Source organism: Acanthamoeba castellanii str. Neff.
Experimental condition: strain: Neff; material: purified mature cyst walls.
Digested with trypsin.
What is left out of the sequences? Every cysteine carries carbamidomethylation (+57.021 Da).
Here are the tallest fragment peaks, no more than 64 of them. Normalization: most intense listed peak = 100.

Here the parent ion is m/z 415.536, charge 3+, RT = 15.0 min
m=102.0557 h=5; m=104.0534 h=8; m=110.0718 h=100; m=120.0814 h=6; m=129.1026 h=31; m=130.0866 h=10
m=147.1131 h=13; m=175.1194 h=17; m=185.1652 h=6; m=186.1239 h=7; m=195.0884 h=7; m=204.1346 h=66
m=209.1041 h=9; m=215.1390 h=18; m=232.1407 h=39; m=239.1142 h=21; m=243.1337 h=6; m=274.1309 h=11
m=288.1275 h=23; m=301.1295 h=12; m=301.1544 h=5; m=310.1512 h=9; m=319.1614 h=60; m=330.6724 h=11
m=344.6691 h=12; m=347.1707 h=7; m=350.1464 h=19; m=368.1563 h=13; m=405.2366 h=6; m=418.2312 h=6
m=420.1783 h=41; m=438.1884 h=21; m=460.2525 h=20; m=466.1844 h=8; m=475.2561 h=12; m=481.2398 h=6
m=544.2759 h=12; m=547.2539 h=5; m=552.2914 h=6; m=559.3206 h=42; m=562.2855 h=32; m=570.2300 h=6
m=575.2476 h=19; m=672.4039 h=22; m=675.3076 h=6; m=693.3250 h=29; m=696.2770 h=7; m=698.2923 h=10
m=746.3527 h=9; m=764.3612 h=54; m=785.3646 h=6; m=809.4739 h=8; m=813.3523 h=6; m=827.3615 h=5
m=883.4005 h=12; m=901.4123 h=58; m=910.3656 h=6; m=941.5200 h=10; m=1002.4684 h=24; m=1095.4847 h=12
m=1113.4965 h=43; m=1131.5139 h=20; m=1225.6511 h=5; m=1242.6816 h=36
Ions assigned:
- 147.1131: y1
- 204.1346: y2
- 319.1614: y3
- 418.2312: y4
- 475.2561: y5
- 562.2855: y6
- 693.3250: y7
- 347.1707: y7 2+
- 764.3612: y8
- 901.4123: y9
- 1002.4684: y10
- 1131.5139: y11
- 243.1337: b2
- 481.2398: b4
- 827.3615: b8
- 129.1026: y1-H2O
- 130.0866: y1-NH3
- 186.1239: y2-H2O
- 544.2759: y6-H2O
- 675.3076: y7-H2O
- 746.3527: y8-H2O
- 883.4005: y9-H2O
- 1113.4965: y11-H2O
- 215.1390: a2
- 209.1041: int. HA
- 239.1142: int. TH
- 310.1512: int. THA
- 350.1464: int. ETH-H2O
- 368.1563: int. ETH
- 102.0557: imm(E)
- 104.0534: imm(M)
- 110.0718: imm(H)
Potential peptides:
  IETHAMSGVN[Deamidated]GK	secure, 99%
Mods: deamidation on N10; Elemental formula: C51H85N15O19S; Calculated monoisotopic mass: 1243.5867 Da; Backbone bonds with an ion: 11 of 11; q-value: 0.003; Protein match: Peptidase S8 and S53 subtilisin kexin sedolisin, putative (ACA1_223330, L8GSQ9); Protein positions: 142-153; Protein's organism: Acanthamoeba castellanii; Neutral mass: 1243.586 Da; Order not fixed by the main ion series: none